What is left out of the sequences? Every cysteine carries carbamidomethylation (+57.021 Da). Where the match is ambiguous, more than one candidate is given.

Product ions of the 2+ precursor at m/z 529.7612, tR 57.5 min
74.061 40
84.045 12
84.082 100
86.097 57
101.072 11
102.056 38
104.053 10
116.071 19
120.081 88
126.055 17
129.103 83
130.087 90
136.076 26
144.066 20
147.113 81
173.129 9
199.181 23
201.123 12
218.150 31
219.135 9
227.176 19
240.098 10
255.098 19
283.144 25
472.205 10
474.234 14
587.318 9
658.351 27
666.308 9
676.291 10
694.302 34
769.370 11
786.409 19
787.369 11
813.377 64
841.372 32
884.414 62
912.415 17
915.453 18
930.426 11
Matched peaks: 147.113 y1 | 218.150 y2 | 694.302 b6 | 841.372 b7 | 912.415 b8 | 129.103 y1-H2O | 130.087 y1-NH3 | 201.123 y2-NH3 | 676.291 b6-H2O | 101.072 a1 | 84.045 Imm-E-H2O | 84.082 Imm-K-NH3 | 86.097 Imm-L/I | 102.056 Imm-E | 120.081 Imm-F
Leading candidate: QALEHDFAK
Assignment confidence: strong, 90%
PTMs: none
Theoretical neutral mass: 1057.5193 Da
Precursor error: -10.8 ppm
Matched intensity: 58%
Species: Felis catus
Residues the ladder does not order: Q1-D6

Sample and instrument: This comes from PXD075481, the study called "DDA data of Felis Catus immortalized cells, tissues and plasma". The biological source of the sample is Felis catus. Resource study building a PeptideAtlas of the domestic cat proteome from immortalized feline cell lines, several tissues and serum using DDA proteomics. Tissues come from a single healthy cat, acquired as technical replicate runs; the aim is identification coverage, not comparison between groups. Recorded for this sample: material: brain tissue; health: healthy. Digestion protease: trypsin. Acquisition: HCD on Q Exactive HF.